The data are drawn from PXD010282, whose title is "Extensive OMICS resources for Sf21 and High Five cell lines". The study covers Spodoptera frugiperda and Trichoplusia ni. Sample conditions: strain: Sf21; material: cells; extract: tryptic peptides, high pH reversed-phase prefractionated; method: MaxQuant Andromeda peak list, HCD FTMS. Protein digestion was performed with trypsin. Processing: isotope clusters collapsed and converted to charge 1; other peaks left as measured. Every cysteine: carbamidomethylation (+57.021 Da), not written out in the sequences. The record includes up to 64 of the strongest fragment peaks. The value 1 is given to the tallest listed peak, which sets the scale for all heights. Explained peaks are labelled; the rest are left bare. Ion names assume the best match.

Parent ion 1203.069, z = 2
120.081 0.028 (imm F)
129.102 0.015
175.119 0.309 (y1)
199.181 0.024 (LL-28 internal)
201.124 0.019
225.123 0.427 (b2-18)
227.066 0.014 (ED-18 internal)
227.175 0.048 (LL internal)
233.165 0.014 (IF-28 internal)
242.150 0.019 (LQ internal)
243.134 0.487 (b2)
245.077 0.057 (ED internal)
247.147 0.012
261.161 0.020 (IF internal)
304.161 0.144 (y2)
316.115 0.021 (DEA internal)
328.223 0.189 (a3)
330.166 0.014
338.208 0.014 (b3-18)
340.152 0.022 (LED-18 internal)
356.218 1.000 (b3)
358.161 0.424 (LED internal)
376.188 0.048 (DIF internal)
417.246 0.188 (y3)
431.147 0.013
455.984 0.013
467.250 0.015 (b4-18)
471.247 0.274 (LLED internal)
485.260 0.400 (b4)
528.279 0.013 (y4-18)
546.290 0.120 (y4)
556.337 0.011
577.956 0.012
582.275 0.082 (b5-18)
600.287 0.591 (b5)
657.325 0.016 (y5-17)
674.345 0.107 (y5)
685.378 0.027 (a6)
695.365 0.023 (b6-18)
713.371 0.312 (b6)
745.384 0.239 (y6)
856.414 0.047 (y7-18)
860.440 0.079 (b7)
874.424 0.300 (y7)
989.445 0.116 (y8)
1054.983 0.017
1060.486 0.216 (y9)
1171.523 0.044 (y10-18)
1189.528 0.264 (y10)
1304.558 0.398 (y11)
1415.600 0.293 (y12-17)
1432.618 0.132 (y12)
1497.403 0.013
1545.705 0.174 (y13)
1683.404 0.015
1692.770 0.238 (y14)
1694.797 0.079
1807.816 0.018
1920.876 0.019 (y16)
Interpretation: (+42.01)-SLLEDIFLQDEADEAQELER
Match confidence: 99%
Other possibilities: none in contention
Chemical formula: C103H161N25O41; Theoretical neutral mass: 2404.1282 Da; Bond coverage: 18 of 19; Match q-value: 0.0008